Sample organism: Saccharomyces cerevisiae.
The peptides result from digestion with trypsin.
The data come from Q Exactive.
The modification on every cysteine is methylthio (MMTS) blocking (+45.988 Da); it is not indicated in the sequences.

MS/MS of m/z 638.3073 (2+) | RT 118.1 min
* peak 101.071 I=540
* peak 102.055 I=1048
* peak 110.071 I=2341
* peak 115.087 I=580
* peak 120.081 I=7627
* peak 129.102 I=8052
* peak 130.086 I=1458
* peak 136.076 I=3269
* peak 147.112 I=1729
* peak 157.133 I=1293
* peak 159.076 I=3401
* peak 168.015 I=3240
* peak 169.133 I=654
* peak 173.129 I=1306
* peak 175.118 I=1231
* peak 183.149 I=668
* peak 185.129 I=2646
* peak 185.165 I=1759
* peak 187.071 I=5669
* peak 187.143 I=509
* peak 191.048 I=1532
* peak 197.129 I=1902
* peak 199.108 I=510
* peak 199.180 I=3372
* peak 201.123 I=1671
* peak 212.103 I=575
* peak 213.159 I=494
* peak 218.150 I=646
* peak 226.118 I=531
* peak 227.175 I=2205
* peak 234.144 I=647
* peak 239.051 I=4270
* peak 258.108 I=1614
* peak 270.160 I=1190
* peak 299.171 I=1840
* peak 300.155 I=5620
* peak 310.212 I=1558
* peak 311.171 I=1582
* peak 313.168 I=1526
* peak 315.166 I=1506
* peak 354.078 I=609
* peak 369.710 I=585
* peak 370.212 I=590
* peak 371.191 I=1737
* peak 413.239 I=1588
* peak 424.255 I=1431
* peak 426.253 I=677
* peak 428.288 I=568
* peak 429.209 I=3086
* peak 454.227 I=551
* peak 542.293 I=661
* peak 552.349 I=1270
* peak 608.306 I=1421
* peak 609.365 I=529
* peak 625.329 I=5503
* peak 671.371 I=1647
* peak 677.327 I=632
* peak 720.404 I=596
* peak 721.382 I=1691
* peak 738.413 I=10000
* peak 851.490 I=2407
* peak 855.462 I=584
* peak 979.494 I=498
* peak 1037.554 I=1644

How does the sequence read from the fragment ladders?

Precursor m/z 638.3073, charge 2+, neutral mass 1274.600 Da.

The y series is read from the C-terminus and starts from water plus a proton (19.018):
y1 168.015: +148.997 = C(+45.99)
y2 239.051: +71.036 = A
y3 354.078: +115.027 = D
MH+ exceeds the last y ion by 921.53, corresponding to residues not identified by this step

b series | from N-terminus | start H+ (1.007):
b 187.071: +186.064 = a gap consistent with W, or A + D, or E + G
b 315.166: +128.095 = K
b 429.209: +114.043 = N
b 625.329: +196.120 = a gap consistent with P + V
b 738.413: +113.084 = L/I
b 851.490: +113.077 = L/I
b 1037.554: +186.064 = a gap consistent with W, or A + D, or E + G
Final b -> MH+ less water: 220.04 = a gap consistent with A + C(+45.99)

Across the two ladders, b 851.490 to the complement of y 354.078: 71.05 = A

Putting the steps together: (186.064 Da)KN(196.120 Da)LLADAC. This is not a full sequence. L stands for leucine or isoleucine, which have the same mass.

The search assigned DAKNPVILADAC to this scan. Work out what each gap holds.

The gap of 186.064 is DA, calculated 186.064.
The gap of 196.120 is PV, calculated 196.121.
Peptide mass: 1274.600 Da (calculated).

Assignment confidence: confident, 99%
Marked peaks:
738.413: b7
187.071: b2
300.155: internal LAD
625.329: b6
239.051: y2
159.076: a2
168.015: y1
429.209: b4
851.490: b8
371.191: internal LADA
721.382: b7-NH3
1037.554: b10
258.108: internal ADA
413.239: internal ILAD
311.171: internal NPV
310.212: internal PVI
313.168: b6^2+
315.166: b3
424.255: internal NPVI
608.306: b6-NH3
426.253: b8^2+
354.078: y3
720.404: b7-H2O
369.710: b7^2+